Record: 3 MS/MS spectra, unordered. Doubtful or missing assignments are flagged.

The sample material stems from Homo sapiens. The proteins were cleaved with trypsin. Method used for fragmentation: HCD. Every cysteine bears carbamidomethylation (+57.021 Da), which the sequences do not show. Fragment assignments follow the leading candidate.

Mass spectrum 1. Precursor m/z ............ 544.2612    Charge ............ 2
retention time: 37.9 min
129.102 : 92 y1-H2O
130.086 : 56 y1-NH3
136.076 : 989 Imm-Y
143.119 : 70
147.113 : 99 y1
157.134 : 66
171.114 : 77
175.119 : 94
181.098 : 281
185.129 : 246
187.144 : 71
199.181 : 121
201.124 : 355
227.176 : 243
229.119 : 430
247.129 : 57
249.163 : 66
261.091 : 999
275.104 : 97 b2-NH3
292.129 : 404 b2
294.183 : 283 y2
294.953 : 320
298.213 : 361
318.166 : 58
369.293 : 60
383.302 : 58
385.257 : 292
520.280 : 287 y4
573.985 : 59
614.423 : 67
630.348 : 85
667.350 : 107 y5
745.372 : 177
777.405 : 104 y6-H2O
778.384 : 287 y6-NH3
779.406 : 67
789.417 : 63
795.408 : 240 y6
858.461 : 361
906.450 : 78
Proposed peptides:
1) YQQFPEFK with an M+1 precursor | 80%
2) YQ(+0.98)QFPEFK | 5%
The extra dalton could be deamidation or an isotope peak.

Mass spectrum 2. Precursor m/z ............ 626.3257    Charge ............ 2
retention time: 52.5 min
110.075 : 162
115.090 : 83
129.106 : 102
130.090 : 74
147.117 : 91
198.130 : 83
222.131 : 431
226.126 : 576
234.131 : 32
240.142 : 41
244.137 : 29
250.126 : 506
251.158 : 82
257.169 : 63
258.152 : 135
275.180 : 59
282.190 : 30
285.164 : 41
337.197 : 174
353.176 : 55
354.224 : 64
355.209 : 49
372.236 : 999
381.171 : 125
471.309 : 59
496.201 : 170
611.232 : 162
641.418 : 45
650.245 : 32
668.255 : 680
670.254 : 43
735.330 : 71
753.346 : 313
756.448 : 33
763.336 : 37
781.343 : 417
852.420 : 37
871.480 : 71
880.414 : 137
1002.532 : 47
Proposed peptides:
1) LHMDNGLVPQK | 60%

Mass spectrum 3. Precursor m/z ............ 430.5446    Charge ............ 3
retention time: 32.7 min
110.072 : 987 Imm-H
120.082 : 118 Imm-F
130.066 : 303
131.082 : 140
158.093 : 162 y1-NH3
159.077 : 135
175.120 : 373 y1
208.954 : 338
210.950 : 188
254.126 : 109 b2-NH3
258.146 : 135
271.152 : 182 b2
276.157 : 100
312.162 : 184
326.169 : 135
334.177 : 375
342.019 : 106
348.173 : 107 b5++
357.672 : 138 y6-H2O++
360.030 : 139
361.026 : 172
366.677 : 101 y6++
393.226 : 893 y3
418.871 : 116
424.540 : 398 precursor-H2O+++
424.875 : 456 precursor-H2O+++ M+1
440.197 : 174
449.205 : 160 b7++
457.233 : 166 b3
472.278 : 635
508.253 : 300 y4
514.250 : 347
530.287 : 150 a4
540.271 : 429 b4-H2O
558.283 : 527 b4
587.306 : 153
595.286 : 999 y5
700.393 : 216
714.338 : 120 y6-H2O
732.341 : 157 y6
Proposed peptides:
1) RNWTHSDAFR | 99%
PTMs: none
Mass error: +4.5 ppm
Matched intensity: 63%
Cleavages seen: 7 of 9